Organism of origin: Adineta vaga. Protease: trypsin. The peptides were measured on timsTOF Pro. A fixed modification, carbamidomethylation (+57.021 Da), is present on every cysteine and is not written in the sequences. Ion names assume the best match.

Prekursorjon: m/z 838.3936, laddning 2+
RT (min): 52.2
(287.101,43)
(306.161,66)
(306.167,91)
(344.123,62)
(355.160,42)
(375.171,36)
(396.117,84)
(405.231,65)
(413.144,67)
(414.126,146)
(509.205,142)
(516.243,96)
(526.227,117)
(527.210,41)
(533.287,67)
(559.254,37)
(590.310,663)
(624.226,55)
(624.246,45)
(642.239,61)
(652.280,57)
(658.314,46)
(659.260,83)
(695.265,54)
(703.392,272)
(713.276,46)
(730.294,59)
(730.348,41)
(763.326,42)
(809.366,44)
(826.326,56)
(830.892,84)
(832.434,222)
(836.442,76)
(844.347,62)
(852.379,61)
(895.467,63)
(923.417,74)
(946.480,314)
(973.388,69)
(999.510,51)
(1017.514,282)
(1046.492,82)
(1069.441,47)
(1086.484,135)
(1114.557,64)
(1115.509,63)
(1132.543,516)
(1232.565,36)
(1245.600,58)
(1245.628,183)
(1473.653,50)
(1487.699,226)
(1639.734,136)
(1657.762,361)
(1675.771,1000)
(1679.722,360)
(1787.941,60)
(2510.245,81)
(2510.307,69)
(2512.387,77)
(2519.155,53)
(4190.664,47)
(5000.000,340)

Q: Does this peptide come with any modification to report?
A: No, there is none to report.

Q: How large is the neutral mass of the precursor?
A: Evaluating 2 × (m/z − 1.00728) gives 1674.773 Da.

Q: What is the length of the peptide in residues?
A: 16 amino acid residues.

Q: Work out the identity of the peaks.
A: 306.16 (y2 +MR); 405.23 (y3 +V); 533.29 (y4 +Q); 590.31 (y5 +G); 703.39 (y6 +I); 832.43 (y7 +E); 946.48 (y8 +N); 1017.51 (y9 +A); 1132.54 (y10 +D); 1245.63 (y11 +I); 287.10 (b3 +NGD); 344.12 (b4 +G); 659.26 (b7 +SID); 730.29 (b8 +A); 844.35 (b9 +N); 973.39 (b10 +E); 1086.48 (b11 +I); 999.51 (y9-H2O); 1115.51 (y10-NH3); 658.31 (y12-NH3++); 1487.70 (y14-NH3); 413.14 (b5-H2O); 414.13 (b5-NH3); 526.23 (b6-H2O); 527.21 (b6-NH3); 642.24 (b7-NH3); 713.28 (b8-NH3); 826.33 (b9-H2O); 1069.44 (b11-NH3); 1675.77 (precursor)

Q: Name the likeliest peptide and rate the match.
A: NGDGSIDANEIGQVMR
Confidence: high, 99%

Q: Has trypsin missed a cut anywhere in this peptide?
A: No, none.